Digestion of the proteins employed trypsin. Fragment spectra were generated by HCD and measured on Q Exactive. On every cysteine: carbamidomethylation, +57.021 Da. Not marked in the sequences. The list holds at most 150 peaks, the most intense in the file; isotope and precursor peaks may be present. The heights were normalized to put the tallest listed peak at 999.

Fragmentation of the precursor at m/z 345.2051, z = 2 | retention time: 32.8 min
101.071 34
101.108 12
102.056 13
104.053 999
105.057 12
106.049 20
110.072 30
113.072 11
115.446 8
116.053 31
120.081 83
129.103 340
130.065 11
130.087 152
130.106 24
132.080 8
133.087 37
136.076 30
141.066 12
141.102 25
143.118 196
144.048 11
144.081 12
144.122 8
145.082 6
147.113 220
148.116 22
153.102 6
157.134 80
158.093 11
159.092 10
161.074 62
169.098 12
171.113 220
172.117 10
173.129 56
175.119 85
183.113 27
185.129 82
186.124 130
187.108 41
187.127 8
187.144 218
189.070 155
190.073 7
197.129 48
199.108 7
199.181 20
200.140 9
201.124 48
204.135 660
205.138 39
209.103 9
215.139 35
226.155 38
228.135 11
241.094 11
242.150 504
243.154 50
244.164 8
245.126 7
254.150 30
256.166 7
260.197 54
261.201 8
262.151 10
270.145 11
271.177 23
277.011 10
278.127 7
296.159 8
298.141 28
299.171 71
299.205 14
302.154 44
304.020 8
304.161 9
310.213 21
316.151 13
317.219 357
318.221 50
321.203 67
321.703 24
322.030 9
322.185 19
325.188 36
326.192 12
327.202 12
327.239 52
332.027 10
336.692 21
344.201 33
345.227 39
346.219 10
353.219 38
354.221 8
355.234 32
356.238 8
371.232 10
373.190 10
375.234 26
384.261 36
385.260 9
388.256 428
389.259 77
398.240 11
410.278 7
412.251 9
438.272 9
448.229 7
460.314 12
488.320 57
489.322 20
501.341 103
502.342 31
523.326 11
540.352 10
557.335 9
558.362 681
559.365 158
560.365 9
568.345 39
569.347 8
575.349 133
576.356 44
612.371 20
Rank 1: MGIALGK
Probability: 0.99
Other contenders: nothing close
Mods: none | Chemical formula: C30H56N8O8S | Precursor mass error: +2.1 ppm | Share of listed intensity explained: 73% | Bonds covered: 6 of 6 | Residues the ladder does not order: none
Ion assignments: 101.108 K immonium | 104.053 M immonium | 105.057 M immonium 13C | 129.103 y1-H2O | 130.087 y1-NH3 | 130.106 y1-H2O 13C | 143.118 int. GI-CO | 144.122 int. GI-CO 13C | 147.113 y1 | 148.116 y1 13C | 157.134 int. IA-CO | 161.074 a2 | 171.113 int. GI | 172.117 int. GI 13C | 185.129 int. IA | 186.124 y2-H2O | 187.108 y2-NH3 | 187.127 y2-H2O 13C | 189.070 b2 | 190.073 b2 13C | 204.135 y2 | 205.138 y2 13C | 242.150 int. GIA | 243.154 int. GIA 13C | 302.154 b3 | 317.219 y3 | 318.221 y3 13C | 336.692 prec-NH3^2 | 355.234 int. GIAL | 356.238 int. GIAL 13C | 371.232 y4-NH3 | 373.190 b4 | 388.256 y4 | 389.259 y4 13C | 501.341 y5 | 502.342 y5 13C | 558.362 y6 | 559.365 y6 13C | 560.365 y6 13C2